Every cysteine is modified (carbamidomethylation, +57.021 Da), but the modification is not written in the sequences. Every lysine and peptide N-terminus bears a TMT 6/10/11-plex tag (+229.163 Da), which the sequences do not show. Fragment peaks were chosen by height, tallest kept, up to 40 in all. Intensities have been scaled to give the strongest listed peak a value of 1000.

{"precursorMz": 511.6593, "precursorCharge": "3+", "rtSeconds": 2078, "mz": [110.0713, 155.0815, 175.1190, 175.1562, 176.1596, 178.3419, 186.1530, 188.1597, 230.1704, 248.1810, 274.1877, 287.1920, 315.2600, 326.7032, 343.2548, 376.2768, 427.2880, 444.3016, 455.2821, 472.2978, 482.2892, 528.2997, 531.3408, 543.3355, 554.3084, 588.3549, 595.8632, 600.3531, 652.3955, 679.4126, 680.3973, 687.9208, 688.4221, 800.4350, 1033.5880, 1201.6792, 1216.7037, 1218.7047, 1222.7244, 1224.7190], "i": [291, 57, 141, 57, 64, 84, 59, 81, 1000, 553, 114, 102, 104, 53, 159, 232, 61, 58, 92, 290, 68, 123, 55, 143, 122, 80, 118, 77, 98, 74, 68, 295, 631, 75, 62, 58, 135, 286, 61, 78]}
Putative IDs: {"LEQAEKK": "99%"}
Molecular formula: C60[13C]12H124N13[15N]3O19
Calculated monoisotopic mass: 1531.9542 Da
Backbone bonds with an ion: 5 of 6
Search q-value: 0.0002
From protein: Tropomyosin beta chain (TPM2, P07951)
Position in protein: 71-77
Residues whose order the peaks leave open: A4-E5
Ion assignments: 230.17 [intact tag], 315.26 [a1+], 343.25 [b1+], 376.28 [y1+], 444.30 [a2+], 472.30 [b2+], 531.34 [y5++], 595.86 [y6++], 600.35 [b3+], 800.44 [b5+]

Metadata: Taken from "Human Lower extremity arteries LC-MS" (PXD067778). This sample is of Homo sapiens origin. The study screens proteins in lower extremity arteries from patients with type 2 diabetes and from non-diabetic controls to find therapeutic targets for diabetic vascular complications. Three diabetic and three control artery samples, obtained at amputation, were labelled with a 6-plex TMT and measured together in repeated injections. Sample conditions: material: lower extremity artery. The proteins underwent trypsin digestion. Fragmentation by HCD; spectra measured on TripleTOF 5600.